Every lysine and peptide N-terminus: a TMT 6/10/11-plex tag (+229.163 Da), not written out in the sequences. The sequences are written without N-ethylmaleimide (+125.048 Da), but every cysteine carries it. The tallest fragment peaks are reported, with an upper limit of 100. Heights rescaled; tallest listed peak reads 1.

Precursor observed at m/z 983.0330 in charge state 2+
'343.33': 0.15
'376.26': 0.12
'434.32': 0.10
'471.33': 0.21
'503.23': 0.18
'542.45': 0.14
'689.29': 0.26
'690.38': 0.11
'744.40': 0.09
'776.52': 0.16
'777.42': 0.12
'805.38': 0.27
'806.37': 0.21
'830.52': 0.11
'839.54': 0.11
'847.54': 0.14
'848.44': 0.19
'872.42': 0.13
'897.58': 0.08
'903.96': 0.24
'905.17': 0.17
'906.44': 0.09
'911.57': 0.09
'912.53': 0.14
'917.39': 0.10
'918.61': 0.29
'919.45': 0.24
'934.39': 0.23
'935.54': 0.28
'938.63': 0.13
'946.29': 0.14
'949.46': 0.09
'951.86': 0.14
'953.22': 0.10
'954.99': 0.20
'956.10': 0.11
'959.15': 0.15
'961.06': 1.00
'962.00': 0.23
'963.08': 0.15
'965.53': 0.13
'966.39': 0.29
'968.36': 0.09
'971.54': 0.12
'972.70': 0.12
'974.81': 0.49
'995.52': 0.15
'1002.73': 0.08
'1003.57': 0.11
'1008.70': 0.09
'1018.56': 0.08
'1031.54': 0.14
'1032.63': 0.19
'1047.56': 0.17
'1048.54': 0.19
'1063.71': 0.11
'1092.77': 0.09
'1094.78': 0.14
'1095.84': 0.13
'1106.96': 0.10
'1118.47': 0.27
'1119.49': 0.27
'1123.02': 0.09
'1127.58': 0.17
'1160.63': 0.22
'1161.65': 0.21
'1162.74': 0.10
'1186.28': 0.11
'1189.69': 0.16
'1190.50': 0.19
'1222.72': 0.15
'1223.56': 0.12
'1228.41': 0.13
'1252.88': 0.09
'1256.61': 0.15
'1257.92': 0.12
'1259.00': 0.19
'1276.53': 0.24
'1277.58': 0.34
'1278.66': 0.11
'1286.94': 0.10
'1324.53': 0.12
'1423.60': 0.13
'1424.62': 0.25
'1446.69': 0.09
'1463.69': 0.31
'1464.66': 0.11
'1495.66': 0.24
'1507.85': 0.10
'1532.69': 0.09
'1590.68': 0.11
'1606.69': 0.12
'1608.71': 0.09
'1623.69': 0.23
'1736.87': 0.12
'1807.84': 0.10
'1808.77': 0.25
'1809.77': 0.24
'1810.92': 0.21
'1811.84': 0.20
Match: LQAFSAAIESCNK
Confidence in the match: almost certain
Modified residues: only the fixed ones; Error: +3.6 ppm; Explained intensity: 24%; Bonds covered: 10 of 12; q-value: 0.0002; Source protein: Peptidyl-prolyl cis-trans isomerase FKBP4 (Fkbp4, P30416); Precursor neutral mass: 1964.051 Da; Order taken from the database: S10-N12
Explained peaks: b1 at 343.33 | y1 at 376.26 | b2 at 471.33 | b3 at 542.45 | b4 at 689.29 | b4 isotope at 690.38 | b5 at 776.52 | y4 at 805.38 | b6 at 847.54 | y5-NH3 at 917.39 | b7 at 918.61 | y5 at 934.39 | p-NH3++ at 974.81 | b8 at 1031.54 | y6 at 1047.56 | y7 at 1118.47 | b9 at 1160.63 | y8 at 1189.69 | y9 at 1276.53 | y10 at 1423.60

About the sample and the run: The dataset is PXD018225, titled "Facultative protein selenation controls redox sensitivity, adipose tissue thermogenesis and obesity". Sampled organism(s): Mus musculus. Digestion was done with trypsin. Acquisition details: instrument LTQ Orbitrap Velos, fragmentation CID. Fragment m/z values are accurate only to about 0.5.